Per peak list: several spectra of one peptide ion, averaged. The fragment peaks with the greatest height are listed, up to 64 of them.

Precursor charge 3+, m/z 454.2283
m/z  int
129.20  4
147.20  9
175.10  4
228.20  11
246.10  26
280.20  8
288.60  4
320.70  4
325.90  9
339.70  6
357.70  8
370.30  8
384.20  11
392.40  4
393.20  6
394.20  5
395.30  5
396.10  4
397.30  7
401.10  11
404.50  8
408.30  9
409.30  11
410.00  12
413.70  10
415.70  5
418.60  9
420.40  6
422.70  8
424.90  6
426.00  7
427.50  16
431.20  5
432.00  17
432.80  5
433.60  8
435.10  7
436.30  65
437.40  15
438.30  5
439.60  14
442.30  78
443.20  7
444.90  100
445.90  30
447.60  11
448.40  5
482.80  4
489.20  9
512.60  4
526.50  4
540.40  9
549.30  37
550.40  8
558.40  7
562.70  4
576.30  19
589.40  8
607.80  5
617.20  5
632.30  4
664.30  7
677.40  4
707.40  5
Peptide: DGAKPSGTASGADVK
Probability correct: 0.90
Other candidates: none
PTMs: none | Elemental formula: C55H93N17O23 | Theoretical neutral mass: 1359.6630 Da | Share of listed intensity explained: 29% | Backbone bonds with an ion: 6 of 14 | From protein: Enhancer of mRNA-decapping protein 4-like protein pdc1 (pdc1, O13892) | Residues: 94-108 | Organism: Schizosaccharomyces pombe | Order not fixed by the main ion series: D1-T8, A12-D13
Ions assigned: 147.20 = y_1 | 228.20 = y_2-H2O | 246.10 = y_2 | 357.70 = b_8++ | 384.20 = b_9-H2O++ | 393.20 = b_9++ | 432.00 = y_4 | 436.30 = b_10++ | 489.20 = y_5 | 549.30 = b_13-H2O++ | 576.30 = y_6 | 607.80 = b_14++

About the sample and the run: The sample was taken from Schizosaccharomyces pombe. Peptides were fragmented with CID. MS2 resolution: low (0.5 m/z tolerance).